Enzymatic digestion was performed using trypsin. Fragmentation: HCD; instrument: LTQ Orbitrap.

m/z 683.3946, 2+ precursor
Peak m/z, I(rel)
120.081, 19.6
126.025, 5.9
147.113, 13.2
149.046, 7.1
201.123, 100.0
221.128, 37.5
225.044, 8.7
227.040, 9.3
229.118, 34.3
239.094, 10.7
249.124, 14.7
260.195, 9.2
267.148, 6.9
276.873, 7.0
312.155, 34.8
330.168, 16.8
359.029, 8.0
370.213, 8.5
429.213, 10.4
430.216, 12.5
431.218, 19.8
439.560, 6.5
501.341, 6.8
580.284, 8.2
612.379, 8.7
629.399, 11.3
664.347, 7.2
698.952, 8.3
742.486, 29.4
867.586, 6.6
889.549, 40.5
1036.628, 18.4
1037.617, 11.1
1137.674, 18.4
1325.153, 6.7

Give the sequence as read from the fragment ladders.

The neutral mass of the precursor (m/z 683.3946, 2+) is 1364.775 Da.

Starting from water plus a proton (19.018), the y series reads from the C-terminus:
y1 147.113: +128.095 = K
y2 260.195: +113.082 = L/I
y4 501.341: +241.146 = possibly L/I + Q (order not shown)
y5 629.399: +128.058 = Q
y6 742.486: +113.087 = L/I
y7 889.549: +147.063 = F
y8 1036.628: +147.079 = F
y9 1137.674: +101.046 = T
Final y -> MH+: 228.11 = possibly D + L/I, or E + V, or M + P (order not shown)

The b series goes from the N-terminus, and its starting value is a proton (1.007):
b2 229.118: +228.111 = possibly D + L/I, or E + V, or M + P (order not shown)
b3 330.168: +101.050 = T

From these steps alone: {228.111}TFFLQ{241.146}LK. Each L may be isoleucine.

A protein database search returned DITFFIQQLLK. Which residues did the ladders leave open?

228.111: DI, 228.111 by calculation
241.146: QL, 241.143 by calculation
The whole peptide comes to 1364.770 Da, against 1364.775 measured.

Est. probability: 0.99
Peak annotations: 120.081 is imm F, 147.113 is y1, 201.123 is a2, 221.128 is internal TF-28, 229.118 is b2, 249.124 is internal TF, 260.195 is y2, 312.155 is b3-18, 330.168 is b3, 370.213 is internal IQQ, 501.341 is y4, 612.379 is y5-17, 629.399 is y5, 742.486 is y6, 889.549 is y7, 1036.628 is y8, 1137.674 is y9